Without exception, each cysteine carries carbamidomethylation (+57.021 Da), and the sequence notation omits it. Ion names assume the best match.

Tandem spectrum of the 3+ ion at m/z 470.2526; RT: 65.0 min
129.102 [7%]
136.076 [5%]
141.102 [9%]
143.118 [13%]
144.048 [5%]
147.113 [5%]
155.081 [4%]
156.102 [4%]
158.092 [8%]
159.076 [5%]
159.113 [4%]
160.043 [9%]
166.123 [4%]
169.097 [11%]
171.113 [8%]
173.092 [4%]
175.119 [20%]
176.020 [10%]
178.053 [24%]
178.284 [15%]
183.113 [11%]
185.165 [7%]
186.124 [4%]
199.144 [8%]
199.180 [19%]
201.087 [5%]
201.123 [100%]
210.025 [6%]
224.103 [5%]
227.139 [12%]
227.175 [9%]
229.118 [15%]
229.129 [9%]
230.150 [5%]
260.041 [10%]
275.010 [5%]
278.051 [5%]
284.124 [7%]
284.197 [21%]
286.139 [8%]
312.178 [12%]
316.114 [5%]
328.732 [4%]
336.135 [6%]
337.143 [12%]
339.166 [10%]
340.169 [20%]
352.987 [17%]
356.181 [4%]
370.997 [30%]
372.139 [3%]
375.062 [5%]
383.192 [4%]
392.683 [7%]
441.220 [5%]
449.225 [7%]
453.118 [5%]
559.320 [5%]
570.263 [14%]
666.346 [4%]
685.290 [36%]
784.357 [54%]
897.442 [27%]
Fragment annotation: 143.12: internal LG-CO, 158.09: y1-NH3+, 171.11: internal LG, 175.12: y1+, 199.18: internal LL-CO, 201.12: a2+, 227.18: internal LL, 229.12: b2+, 284.20: internal LGL, 286.14: b3+, 312.18: y2+, 392.68: y6++, 441.22: y3+, 449.23: y7++, 570.26: y4+, 685.29: y5+, 784.36: y6+, 897.44: y7+
Likeliest peptide: DLGLLIVDEEHR
Certainty: 0.99
Competing matches: none in contention
PTMs: none; Precursor mass error: +0.1 ppm; Bonds covered: 9 of 11; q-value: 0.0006; Taxon: Escherichia coli

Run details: The sample was sourced from Escherichia coli. The sample: run type: fraction series; strain: K12; material: affinity pull-down eluate from cell lysate; genotype: SPA-tagged rpoB; treatment: anti-FLAG pull-down, bait RpoB; extract: sulfo-SDA crosslinked tryptic peptides, peptide size exclusion fraction; fraction: SEC fraction 10. Peptides were produced with trypsin as the protease. Tandem mass spectra were obtained on Orbitrap Fusion Lumos.